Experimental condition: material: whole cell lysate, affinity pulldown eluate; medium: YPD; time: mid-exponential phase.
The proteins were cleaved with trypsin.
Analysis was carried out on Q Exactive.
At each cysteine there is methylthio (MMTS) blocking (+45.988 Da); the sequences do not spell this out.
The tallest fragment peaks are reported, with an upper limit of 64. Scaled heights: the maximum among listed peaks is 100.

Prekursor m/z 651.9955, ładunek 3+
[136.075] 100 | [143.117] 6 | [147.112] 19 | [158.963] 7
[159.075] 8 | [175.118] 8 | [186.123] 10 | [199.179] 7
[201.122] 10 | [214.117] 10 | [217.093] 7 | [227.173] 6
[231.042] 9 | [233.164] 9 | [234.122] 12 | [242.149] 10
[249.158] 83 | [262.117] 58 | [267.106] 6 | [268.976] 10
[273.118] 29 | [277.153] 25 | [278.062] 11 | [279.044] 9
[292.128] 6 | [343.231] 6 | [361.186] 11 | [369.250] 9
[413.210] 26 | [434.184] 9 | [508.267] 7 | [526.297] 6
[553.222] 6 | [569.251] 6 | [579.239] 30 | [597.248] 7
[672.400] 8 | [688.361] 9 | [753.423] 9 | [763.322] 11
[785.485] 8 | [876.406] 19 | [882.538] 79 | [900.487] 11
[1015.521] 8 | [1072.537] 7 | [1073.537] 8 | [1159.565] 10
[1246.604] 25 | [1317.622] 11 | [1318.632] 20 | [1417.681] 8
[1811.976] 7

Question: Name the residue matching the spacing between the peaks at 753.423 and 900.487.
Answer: Peak-to-peak difference 147.064; matches phenylalanine (F), residue mass 147.068.

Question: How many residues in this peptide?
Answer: Peptide length = 17 residues.

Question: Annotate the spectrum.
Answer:
* 136.075 = Y immonium
* 249.158 = a_2
* 262.117 = internal-FN
* 413.210 = y_3
* 277.153 = b_2
* 1246.604 = y_11
* 147.112 = y_1
* 234.122 = internal-FN-CO
* 900.487 = y_7
* 1317.622 = y_12
* 361.186 = internal-FNV
* 1159.565 = y_10
* 186.123 = internal-NV-CO
* 214.117 = internal-NV
* 753.423 = y_6
* 1073.537 = y_9 13C
* 1015.521 = y_8
* 159.075 = internal-AS
* 1072.537 = y_9
* 199.179 = internal-LL-CO
* 508.267 = y_8++
* 227.173 = internal-LL
* 267.106 = internal-HE
* 526.297 = y_4

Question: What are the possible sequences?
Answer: YLFNVASSGDFNLLHEK (prob. 99%)

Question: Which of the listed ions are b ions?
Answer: b2.